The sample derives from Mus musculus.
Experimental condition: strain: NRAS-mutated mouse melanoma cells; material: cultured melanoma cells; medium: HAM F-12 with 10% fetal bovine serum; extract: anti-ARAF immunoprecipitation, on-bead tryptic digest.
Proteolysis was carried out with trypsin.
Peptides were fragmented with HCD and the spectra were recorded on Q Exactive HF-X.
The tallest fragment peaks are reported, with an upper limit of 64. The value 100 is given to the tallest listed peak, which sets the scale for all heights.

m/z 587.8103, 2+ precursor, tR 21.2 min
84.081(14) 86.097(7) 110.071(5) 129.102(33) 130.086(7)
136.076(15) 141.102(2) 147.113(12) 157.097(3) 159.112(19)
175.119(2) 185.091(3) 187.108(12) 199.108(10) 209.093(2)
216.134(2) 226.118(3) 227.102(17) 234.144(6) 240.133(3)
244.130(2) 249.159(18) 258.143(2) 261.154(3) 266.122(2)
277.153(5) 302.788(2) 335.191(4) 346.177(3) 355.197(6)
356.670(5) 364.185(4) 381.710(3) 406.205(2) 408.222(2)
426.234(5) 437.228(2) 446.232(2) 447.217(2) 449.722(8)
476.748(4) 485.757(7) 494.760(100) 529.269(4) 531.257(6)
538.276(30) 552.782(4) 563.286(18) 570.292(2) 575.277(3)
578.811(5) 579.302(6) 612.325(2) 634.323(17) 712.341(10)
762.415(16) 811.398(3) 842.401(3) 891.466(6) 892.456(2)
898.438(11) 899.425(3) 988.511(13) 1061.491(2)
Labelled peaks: y_1 at 147.113 | y_2 at 234.144 | y_3 at 335.191 | y_5 at 563.286 | y_6 at 634.323 | y_7 at 762.415 | y_7²⁺ at 381.710 | y_8 at 891.466 | y_8²⁺ at 446.232 | y_9 at 988.511 | y_9²⁺ at 494.760 | y_10²⁺ at 538.276 | b_2 at 187.108 | b_7²⁺ at 355.197 | y_1-H2O at 129.102 | y_1-NH3 at 130.086 | y_2-H2O at 216.134 | y_8-H2O²⁺ at 437.228 | y_9-H2O²⁺ at 485.757 | y_10-H2O²⁺ at 529.269 | a_2 at 159.112 | parent-H2O²⁺ at 578.811 | parent-NH3²⁺ at 579.302 | internal SP-CO at 157.097 | internal SP at 185.091 | internal PE-CO at 199.108 | internal PE-H2O at 209.093 | internal PE at 227.102 | internal EK-H2O at 240.133 | internal EK at 258.143 | internal PEKA at 426.234 | imm(K-NH3) at 84.081
Proposed peptide: VSPEKAPMTSK
Confidence: 0.99
Molecular formula: C50H87N13O17S | Mass error: -0.3 ppm | Explained intensity: 73% | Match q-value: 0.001 | Taxon: Mus musculus